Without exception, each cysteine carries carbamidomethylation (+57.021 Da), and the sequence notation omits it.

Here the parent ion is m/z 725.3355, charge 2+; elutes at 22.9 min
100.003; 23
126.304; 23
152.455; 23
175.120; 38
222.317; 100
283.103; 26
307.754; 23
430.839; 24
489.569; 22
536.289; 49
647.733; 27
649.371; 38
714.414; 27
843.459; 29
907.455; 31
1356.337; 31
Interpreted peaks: 536.289 [y4]; 175.120 [y1]; 649.371 [y5]; 907.455 [y7]; 843.459 [y7-CH4SO]; 714.414 [y6-CH4SO]; 283.103 [b3-NH3]
Call: QGNNEEEITM(ox)LR
Est. probability: 90%
Formula: C57H96N18O24S | Calculated mass: 1448.6566 Da | Explained intensity: 45% | Cleavages seen: 4 of 11 | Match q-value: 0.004 | From protein: Eukaryotic translation initiation factor 3 subunit L (SMACR_00095, A0A8S8ZTP2) | Location: 129-140 | Taxon: Sordaria macrospora | Stretches of unproven order: Q1-E5, T9-L11

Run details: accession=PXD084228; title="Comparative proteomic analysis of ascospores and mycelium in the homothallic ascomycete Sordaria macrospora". Sample origin: Sordaria macrospora. Sample details: genotype: wild type; medium: SWG medium. Protease used: trypsin. Acquired on Q Exactive HF with HCD.